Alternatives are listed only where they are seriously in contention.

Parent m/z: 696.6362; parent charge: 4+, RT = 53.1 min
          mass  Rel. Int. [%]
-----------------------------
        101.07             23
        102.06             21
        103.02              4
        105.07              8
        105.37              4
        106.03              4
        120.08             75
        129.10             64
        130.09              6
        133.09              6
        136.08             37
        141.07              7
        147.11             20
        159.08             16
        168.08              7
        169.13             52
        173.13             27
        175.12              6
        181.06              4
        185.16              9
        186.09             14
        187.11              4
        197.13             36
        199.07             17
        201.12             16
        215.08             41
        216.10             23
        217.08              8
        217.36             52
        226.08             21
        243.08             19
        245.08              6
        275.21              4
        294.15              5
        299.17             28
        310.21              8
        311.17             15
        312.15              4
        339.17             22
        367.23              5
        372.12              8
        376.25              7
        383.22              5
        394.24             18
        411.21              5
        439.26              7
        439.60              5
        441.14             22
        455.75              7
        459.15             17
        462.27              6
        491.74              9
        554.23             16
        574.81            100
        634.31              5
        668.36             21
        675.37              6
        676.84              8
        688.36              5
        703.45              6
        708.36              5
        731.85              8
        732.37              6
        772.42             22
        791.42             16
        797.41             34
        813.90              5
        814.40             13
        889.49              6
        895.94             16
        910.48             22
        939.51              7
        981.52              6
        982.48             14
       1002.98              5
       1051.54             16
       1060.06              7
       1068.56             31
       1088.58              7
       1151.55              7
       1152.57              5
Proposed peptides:
1. QGLLPVLESFK[Carbamidomethyl]VSFLSALEEYTKK: 0.40
2. QGLLPVLE[Carbamidomethyl]SFKVSFLSALEEYTKK: 0.30
These differ only in where the modification sits.
Measured neutral mass: 2782.516 Da
Peak labels, taking the likeliest candidate:
| m/z | ion |
|---|---|
| 101.07 | a1+ |
| 102.06 | imm. E |
| 120.08 | imm. F |
| 129.10 | y1-H2O+ |
| 130.09 | y1-NH3+ |
| 136.08 | imm. Y |
| 147.11 | y1+ |
| 168.08 | b2-H2O+ |
| 186.09 | b2+ |
| 275.21 | y2+ |
| 299.17 | b3+ |
| 310.21 | int(LPV) |
| 376.25 | y3+ |
| 394.24 | b4-H2O+ |
| 439.26 | int(PVLE) |
| 455.75 | y7++ |
| 668.36 | y5+ |
| 688.36 | y17+++ |
| 703.45 | b7-H2O+ |
| 791.42 | y20+++ |
| 797.41 | y6+ |
| 910.48 | y7+ |
| 981.52 | y8+ |
| 1051.54 | y9-NH3+ |
| 1068.56 | y9+ |
| 1088.58 | y18++ |

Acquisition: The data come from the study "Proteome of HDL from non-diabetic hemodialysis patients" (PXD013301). Species of origin: Homo sapiens. Sample details: material: HDL from plasma; clinical group: hemodialysis, non-diabetic. Enzyme used for proteolysis: trypsin. Instrument used: Q Exactive.